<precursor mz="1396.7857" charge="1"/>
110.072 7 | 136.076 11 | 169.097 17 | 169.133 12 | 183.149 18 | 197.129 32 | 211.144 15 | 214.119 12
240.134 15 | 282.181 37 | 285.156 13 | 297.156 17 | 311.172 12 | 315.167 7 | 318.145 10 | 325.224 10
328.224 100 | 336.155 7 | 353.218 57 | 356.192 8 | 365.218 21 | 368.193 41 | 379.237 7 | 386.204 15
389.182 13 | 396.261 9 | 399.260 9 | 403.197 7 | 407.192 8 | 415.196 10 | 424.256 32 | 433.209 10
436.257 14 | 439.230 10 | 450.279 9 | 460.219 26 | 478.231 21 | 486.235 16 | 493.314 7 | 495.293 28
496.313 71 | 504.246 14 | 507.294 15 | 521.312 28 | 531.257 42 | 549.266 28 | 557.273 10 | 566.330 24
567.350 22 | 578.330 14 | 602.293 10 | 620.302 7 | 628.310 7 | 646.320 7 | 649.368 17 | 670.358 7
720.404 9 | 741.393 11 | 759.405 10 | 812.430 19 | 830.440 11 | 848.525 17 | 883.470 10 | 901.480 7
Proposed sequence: AAAYTAPIAAPAPVL - near certain, 98%
Molecular formula: C66H105N15O18
Monoisotopic mass: 1395.7762 Da
Precursor error: +1.6 ppm
Share of listed intensity explained: 50%
Backbone bonds with an ion: 9 of 14
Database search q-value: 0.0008
Neutral mass: 1395.778 Da
Peak annotations: {"y3": 328.224, "y5": 496.313, "int(APIA)": 353.218, "int(API)": 282.181, "int(PIAAPA)": 521.312, "b6": 549.266, "y6": 567.350, "b5": 478.231, "int(PAPV)": 365.218, "b9-H2O": 812.430, "y9": 848.525, "int(AAP)": 240.134, "int(AAPA)": 311.172, "b3": 214.119, "Imm-Y": 136.076, "b9": 830.440, "b8-H2O": 741.393, "int(YTAP)": 433.209, "int(AYT-H2O)": 318.145, "b10-H2O": 883.470, "b8": 759.405, "y4": 399.260, "int(AAYT)": 407.192, "b7-H2O": 628.310, "b10": 901.480, "b7": 646.320, "int(AYT)": 336.155}

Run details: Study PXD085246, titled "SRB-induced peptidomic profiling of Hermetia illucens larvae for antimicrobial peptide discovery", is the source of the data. This one is from Hermetia illucens. Conditions of this sample: material: whole larvae; time: fifth-instar larvae, 24 h after challenge; treatment: untreated control; extract: 8 M urea lysate, ultrafiltration filtrate (peptides). Which protease was used? None; the peptides were measured undigested. MS2 spectra: HCD, acquired on Q Exactive HF-X.